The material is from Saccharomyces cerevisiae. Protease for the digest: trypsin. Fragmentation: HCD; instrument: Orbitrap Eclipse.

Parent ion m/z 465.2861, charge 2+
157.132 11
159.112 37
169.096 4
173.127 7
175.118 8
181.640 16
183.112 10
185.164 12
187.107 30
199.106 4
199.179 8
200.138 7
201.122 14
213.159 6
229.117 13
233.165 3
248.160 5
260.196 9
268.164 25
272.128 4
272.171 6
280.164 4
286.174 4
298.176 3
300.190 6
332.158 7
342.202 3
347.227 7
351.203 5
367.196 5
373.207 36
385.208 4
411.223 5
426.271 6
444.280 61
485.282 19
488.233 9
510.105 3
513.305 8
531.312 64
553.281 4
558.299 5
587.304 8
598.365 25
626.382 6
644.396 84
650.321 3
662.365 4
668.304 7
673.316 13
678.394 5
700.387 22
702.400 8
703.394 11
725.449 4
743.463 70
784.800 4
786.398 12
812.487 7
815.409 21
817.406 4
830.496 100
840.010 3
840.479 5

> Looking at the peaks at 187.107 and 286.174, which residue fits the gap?
The distance between the peaks is 99.067, which fits the residue mass of valine (V), 99.068.

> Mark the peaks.
y8 830.50; y6 644.40; y7 743.46; y5 531.31; y4 444.28; a2 159.11; b2 187.11; b3-H2O 268.16; internal LS 201.12; internal VL-CO 185.16; internal LS-H2O 183.11; y2 260.20; y5-H2O 513.31; y8-H2O 812.49; y3 347.23; internal LS-CO 173.13; y6-H2O 626.38; internal SVL 300.19; y4-H2O 426.27; internal VL 213.16; internal LSPS 385.21; internal LSP-H2O 280.16; b2-H2O 169.10; y7-H2O 725.45; b3 286.17; internal LSP 298.18

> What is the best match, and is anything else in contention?
VSVLSPSLK
Probability correct: 0.99
Other contenders: none

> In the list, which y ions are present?
y2, y3, y4, y5, y6, y7 and y8.

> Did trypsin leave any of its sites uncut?
No, none.

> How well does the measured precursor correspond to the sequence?
theoretical_mz=465.2869; error=-1.8 ppm.

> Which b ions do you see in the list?
b2 and b3.